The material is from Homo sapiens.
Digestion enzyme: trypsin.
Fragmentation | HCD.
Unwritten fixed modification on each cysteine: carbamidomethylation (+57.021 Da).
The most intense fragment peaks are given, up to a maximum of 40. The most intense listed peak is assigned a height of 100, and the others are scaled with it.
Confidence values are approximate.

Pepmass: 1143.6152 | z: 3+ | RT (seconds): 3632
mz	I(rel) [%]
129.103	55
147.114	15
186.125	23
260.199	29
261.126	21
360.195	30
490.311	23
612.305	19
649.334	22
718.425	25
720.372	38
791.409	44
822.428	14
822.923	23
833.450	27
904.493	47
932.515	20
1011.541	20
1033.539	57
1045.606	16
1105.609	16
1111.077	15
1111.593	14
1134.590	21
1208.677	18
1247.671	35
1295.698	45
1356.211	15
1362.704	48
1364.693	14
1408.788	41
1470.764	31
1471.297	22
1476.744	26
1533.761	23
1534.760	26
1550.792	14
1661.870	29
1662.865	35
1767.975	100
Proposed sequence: DRTYLAALETLDNGKPYVISYLVDLDMVLK, probability 0.99
Modifications: none
Monoisotopic mass: 3427.7949 Da
Precursor error: +8.4 ppm
Matched intensity: 87%
Bond coverage: 21 of 29
Protein: Aldehyde dehydrogenase, mitochondrial (ALDH2, P05091)
Species: Homo sapiens
Neutral mass: 3427.824 Da
What each peak is:
ion	m/z
y1-H2O	129.10
y1	147.11
GK internal	186.13
y2	260.20
PY internal	261.13
PYV internal	360.20
y4	490.31
b5	649.33
y6	718.43
b6	720.37
b7	791.41
b15-H2O²⁺	822.43
b15-NH3²⁺	822.92
y7	833.45
b8	904.49
y8	932.52
b9	1033.54
y9	1045.61
b20²⁺	1111.08
b10	1134.59
y10	1208.68
b11	1247.67
y11	1295.70
b24²⁺	1356.21
b12	1362.70
y12	1408.79
b13	1476.74
b14	1533.76
b14+i	1534.76
b15	1661.87
b15+i	1662.87
y15	1767.98